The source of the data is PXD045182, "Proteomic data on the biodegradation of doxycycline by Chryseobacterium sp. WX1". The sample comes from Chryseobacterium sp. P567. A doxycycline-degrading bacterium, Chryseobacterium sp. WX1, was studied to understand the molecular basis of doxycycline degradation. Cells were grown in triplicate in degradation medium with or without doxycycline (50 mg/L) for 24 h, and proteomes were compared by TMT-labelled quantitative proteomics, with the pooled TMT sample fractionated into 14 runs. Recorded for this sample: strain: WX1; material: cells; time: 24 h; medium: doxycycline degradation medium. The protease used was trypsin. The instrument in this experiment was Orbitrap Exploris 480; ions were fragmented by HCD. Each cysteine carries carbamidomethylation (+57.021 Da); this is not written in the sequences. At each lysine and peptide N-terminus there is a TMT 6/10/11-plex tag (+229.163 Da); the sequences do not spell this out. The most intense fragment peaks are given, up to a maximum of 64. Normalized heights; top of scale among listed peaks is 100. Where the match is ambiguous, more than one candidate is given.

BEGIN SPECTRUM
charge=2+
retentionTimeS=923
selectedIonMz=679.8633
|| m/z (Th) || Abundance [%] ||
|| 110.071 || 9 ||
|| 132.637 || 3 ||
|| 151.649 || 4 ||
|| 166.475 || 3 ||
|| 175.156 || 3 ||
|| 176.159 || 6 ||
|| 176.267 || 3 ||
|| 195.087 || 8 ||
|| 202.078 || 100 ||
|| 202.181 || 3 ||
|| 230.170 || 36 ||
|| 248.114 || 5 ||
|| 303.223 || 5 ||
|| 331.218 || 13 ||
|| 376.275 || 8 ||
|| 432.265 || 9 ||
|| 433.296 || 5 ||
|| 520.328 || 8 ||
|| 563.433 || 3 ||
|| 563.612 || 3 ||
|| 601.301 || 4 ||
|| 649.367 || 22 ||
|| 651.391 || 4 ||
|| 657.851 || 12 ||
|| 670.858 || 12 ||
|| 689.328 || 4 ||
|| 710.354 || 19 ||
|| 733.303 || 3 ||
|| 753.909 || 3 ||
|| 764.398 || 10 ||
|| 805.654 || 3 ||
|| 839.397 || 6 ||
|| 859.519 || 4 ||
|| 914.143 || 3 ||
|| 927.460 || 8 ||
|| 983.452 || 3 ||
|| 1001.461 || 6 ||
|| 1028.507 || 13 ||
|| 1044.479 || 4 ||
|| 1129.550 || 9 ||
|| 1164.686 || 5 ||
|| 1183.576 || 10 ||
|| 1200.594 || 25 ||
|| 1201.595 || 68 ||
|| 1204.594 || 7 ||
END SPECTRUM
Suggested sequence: TTYDESGK 0.99
Formula: C53[13C]8H97N11[15N]2O21 | Error: -0.8 ppm | Bond coverage: 7 of 7 | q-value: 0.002 | Neutral mass: 1357.712 Da | Order not shown by the fragments: none
Matched peaks: 230.170 = intact tag, 303.223 = a1, 331.218 = b1, 376.275 = y1, 432.265 = b2, 433.296 = y2, 520.328 = y3, 649.367 = y4, 670.858 = p-18^2, 710.354 = b4, 764.398 = y5, 839.397 = b5, 927.460 = y6, 983.452 = b7, 1028.507 = y7